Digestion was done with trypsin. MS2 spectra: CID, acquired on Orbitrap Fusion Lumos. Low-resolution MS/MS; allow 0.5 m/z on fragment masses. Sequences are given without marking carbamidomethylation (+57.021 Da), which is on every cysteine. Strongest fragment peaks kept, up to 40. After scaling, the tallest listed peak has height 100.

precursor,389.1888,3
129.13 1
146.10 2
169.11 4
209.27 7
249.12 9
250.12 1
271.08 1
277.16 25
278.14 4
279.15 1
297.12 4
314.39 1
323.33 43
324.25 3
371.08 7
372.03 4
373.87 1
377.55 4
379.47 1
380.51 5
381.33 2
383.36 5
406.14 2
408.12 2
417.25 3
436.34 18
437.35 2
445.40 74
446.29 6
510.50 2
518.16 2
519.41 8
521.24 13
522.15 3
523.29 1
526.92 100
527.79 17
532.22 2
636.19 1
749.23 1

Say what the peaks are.
417.25 = y3+ +RNK, 209.27 = y3++, 532.22 = y4+ +D, 323.33 = y5++ +L, 445.40 = y7++ +ED, 526.92 = y8++ +M(+31.99), 277.16 = b2+ +LM(+31.99), 521.24 = b4+ +ED, 510.50 = b8++, 436.34 = y7-H2O++, 249.12 = a2+, 383.36 = parent-H2O+++, 522.15 = b4+ iso1

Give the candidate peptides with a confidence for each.
1) LM(+31.99)EDLDRNK (fairly high, 90%)

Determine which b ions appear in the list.
b2, b4 and b8.